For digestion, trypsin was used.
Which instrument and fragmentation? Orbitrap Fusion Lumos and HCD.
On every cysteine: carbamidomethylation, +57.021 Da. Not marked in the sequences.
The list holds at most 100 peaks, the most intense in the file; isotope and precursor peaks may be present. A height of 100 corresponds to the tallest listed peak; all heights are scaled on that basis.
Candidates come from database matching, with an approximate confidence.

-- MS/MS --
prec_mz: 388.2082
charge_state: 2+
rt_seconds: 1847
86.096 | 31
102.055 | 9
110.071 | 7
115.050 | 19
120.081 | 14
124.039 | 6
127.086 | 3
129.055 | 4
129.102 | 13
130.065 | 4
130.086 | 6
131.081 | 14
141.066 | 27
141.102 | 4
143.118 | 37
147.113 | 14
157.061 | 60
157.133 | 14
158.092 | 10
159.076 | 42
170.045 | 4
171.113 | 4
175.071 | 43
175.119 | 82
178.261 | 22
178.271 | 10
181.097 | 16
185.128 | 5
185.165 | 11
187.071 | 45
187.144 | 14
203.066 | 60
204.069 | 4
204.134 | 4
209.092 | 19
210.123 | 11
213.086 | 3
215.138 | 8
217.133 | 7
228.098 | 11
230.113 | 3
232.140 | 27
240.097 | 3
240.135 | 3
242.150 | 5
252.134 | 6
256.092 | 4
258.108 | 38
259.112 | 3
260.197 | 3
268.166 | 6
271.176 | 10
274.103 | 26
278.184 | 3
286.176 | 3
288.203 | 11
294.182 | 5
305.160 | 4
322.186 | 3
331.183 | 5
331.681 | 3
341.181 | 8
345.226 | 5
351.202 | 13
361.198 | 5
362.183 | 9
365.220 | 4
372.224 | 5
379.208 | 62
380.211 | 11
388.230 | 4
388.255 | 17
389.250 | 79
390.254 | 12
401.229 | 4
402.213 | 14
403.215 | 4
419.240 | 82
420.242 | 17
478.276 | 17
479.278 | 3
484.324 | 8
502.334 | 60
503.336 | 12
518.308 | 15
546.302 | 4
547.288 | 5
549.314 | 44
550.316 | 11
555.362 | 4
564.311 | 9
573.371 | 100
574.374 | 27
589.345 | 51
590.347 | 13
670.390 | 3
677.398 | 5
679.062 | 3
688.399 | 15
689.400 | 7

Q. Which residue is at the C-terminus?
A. Residue: arginine (R).

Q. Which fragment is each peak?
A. 175.12 -> y1, 322.19 -> y2, 419.24 -> y3, 518.31 -> y4, 589.35 -> y5, 187.07 -> b2, 258.11 -> b3, 158.09 -> y1-NH3, 305.16 -> y2-NH3, 401.23 -> y3-H2O, 402.21 -> y3-NH3, 240.10 -> b3-H2O, 159.08 -> a2, 230.11 -> a3, 268.17 -> internal-AVP, 102.06 -> imm(E), 120.08 -> imm(F), 259.11 -> b3 iso1, 403.22 -> y3-NH3 iso1, 420.24 -> y3 iso1, 590.35 -> y5 iso1

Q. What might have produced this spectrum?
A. GEAVPFR [98%]

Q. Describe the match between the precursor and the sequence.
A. The computed m/z is 388.2085; the error is therefore -0.8 ppm.

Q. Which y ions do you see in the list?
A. y1, y2, y3, y4 and y5.